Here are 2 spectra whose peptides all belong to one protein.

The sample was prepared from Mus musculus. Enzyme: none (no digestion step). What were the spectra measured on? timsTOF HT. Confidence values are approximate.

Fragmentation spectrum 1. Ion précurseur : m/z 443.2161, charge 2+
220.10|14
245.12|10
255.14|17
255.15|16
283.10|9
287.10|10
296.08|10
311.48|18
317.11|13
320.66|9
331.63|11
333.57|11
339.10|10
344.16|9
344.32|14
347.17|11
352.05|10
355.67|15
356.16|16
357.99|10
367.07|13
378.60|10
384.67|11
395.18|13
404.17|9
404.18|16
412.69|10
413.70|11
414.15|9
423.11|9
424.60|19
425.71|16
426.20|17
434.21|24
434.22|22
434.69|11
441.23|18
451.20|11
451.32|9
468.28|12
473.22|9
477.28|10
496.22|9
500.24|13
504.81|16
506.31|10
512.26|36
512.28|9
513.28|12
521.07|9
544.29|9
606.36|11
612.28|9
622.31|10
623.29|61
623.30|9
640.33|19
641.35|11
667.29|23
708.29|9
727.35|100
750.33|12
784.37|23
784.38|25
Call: TGSQAWHV
Estimated confidence: 99%
Competing matches: none
Ions assigned:
220.10|14 "n/a"
245.12|10 "n/a"
255.14|17 "n/a"
255.15|16 "y2"
283.10|9 "n/a"
287.10|10 "n/a"
296.08|10 "n/a"
311.48|18 "n/a"
317.11|13 "n/a"
320.66|9 "y5²⁺"
331.63|11 "n/a"
333.57|11 "n/a"
339.10|10 "n/a"
344.16|9 "int GSQA"
344.32|14 "n/a"
347.17|11 "n/a"
352.05|10 "n/a"
355.67|15 "y6-NH3²⁺"
356.16|16 "b4-H2O"
357.99|10 "n/a"
367.07|13 "n/a"
378.60|10 "n/a"
384.67|11 "b7²⁺"
395.18|13 "n/a"
404.17|9 "n/a"
404.18|16 "n/a"
412.69|10 "n/a"
413.70|11 "n/a"
414.15|9 "n/a"
423.11|9 "n/a"
424.60|19 "n/a"
425.71|16 "n/a"
426.20|17 "n/a"
434.21|24 "prec-H2O²⁺"
434.22|22 "n/a"
434.69|11 "n/a"
441.23|18 "y3"
451.20|11 "n/a"
451.32|9 "n/a"
468.28|12 "n/a"
473.22|9 "int SQAW"
477.28|10 "n/a"
496.22|9 "n/a"
500.24|13 "n/a"
504.81|16 "n/a"
506.31|10 "n/a"
512.26|36 "y4"
512.28|9 "n/a"
513.28|12 "n/a"
521.07|9 "n/a"
544.29|9 "n/a"
606.36|11 "n/a"
612.28|9 "n/a"
622.31|10 "n/a"
623.29|61 "y5-NH3"
623.30|9 "n/a"
640.33|19 "y5"
641.35|11 "n/a"
667.29|23 "n/a"
708.29|9 "n/a"
727.35|100 "y6"
750.33|12 "b7-H2O"
784.37|23 "n/a"
784.38|25 "y7"

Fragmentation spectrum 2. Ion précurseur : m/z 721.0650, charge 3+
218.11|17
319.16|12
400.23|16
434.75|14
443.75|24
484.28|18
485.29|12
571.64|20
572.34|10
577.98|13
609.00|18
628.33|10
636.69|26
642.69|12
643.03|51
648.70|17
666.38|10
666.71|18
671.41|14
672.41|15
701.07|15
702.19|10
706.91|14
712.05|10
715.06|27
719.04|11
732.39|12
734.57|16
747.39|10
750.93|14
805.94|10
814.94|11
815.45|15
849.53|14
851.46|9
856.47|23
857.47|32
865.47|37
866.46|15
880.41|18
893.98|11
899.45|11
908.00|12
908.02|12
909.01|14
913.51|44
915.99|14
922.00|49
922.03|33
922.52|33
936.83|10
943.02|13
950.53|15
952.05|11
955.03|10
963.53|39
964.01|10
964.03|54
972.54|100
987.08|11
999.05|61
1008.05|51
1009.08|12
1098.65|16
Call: TLKTQVQSVIDKASETLTAQ
Estimated confidence: 99%
Competing matches: none
Ions assigned:
218.11|17 "y2"
319.16|12 "y3"
400.23|16 "b7²⁺"
434.75|14 "b8-H2O²⁺"
443.75|24 "b8²⁺"
484.28|18 "b9-H2O²⁺"
485.29|12 "n/a"
571.64|20 "n/a"
572.34|10 "b5"
577.98|13 "n/a"
609.00|18 "n/a"
628.33|10 "n/a"
636.69|26 "n/a"
642.69|12 "n/a"
643.03|51 "n/a"
648.70|17 "n/a"
666.38|10 "n/a"
666.71|18 "n/a"
671.41|14 "b6"
672.41|15 "n/a"
701.07|15 "n/a"
702.19|10 "n/a"
706.91|14 "b13²⁺"
712.05|10 "n/a"
715.06|27 "prec-H2O³⁺"
719.04|11 "n/a"
732.39|12 "n/a"
734.57|16 "n/a"
747.39|10 "n/a"
750.93|14 "n/a"
805.94|10 "b15-H2O²⁺"
814.94|11 "b15²⁺"
815.45|15 "n/a"
849.53|14 "n/a"
851.46|9 "n/a"
856.47|23 "b16-H2O²⁺"
857.47|32 "n/a"
865.47|37 "b16²⁺"
866.46|15 "n/a"
880.41|18 "n/a"
893.98|11 "n/a"
899.45|11 "n/a"
908.00|12 "n/a"
908.02|12 "n/a"
909.01|14 "n/a"
913.51|44 "b17-NH3²⁺"
915.99|14 "n/a"
922.00|49 "b17²⁺"
922.03|33 "n/a"
922.52|33 "n/a"
936.83|10 "n/a"
943.02|13 "n/a"
950.53|15 "n/a"
952.05|11 "n/a"
955.03|10 "n/a"
963.53|39 "b18-H2O²⁺"
964.01|10 "n/a"
964.03|54 "b18-NH3²⁺"
972.54|100 "b18²⁺"
987.08|11 "n/a"
999.05|61 "b19-H2O²⁺"
1008.05|51 "b19²⁺"
1009.08|12 "n/a"
1098.65|16 "b10"

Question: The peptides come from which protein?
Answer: Apolipoprotein A-I (Apoa1, Q00623).

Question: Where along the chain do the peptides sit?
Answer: TGSQAWHV (14-21), TLKTQVQSVIDKASETLTAQ (245-264).

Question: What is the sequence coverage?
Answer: covered=28; length=264 residues; coverage=11%